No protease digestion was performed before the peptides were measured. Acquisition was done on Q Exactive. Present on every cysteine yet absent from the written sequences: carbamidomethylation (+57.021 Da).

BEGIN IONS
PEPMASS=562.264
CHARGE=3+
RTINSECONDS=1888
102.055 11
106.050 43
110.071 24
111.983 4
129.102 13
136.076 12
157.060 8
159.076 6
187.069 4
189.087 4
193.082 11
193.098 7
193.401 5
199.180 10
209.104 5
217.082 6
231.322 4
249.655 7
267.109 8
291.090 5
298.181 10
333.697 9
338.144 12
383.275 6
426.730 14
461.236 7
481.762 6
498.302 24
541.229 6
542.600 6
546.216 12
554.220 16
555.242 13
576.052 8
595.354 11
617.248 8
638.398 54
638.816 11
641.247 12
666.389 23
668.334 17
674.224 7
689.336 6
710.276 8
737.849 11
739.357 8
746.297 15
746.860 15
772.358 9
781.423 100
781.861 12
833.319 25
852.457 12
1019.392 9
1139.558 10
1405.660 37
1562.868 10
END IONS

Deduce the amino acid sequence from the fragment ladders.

With a charge of 3+, the precursor at m/z 562.264 amounts to 1683.770 Da as a neutral molecule.

y series, C-terminal residue first, counted from water plus a proton (19.018):
y1 106.050: +87.032 = S
y2 193.082: +87.032 = S
y 546.216: +353.134 = an unread stretch
y 617.248: +71.032 = A
y 746.297: +129.049 = E
y 833.319: +87.022 = S
y 1019.392: +186.073 = tentatively W, or A + D, or E + G, order unknown
Delta (MH+ - last y): 665.39 = an unread stretch

b-ion series, N-terminus onward, starting at 1.007 (a proton):
b 383.275: +382.268 = an unread stretch
b 498.302: +115.027 = D
b 595.354: +97.052 = P
b 666.389: +71.035 = A
b 781.423: +115.034 = D
b 852.457: +71.034 = A
b 1139.558: +287.101 = an unread stretch
b 1405.660: +266.102 = tentatively E + H, order unknown
What remains between the final b ion and the whole peptide (MH+, less water)? 261.11 = tentatively F + N, order unknown

b 1405.660 plus y 193.082 differs from the neutral mass plus two protons by 87.04 = S

What the steps support is [gap 382.268]DPADASEA[gap 266.102]SSS; they leave the rest open.

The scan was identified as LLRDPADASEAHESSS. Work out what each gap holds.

- LLR: calculated 382.269, observed 382.268
- HE: calculated 266.102, observed 266.102
Total: 1683.770 Da calculated, 1683.770 Da from the precursor.

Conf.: very strong
Annotated peaks:
immonium E 102.055
y1 106.050
immonium H 110.071
int. AS 159.076
int. AD 187.069
int. SE-CO 189.087
y2 193.082
a2 199.180
int. AH 209.104
int. SE 217.082
b4++ 249.655
int. HE 267.109
b5++ 298.181
b6++ 333.697
int. EAH 338.144
b3 383.275
b8++ 426.730
b9-H2O++ 461.236
b4 498.302
y5 546.216
b5 595.354
y6 617.248
a6 638.398
b12++ 638.816
b6 666.389
b14-H2O++ 737.849
y7 746.297
b14++ 746.860
b7 781.423
b15-NH3++ 781.861
y8 833.319
b8 852.457
y10 1019.392
b11 1139.558
b13 1405.660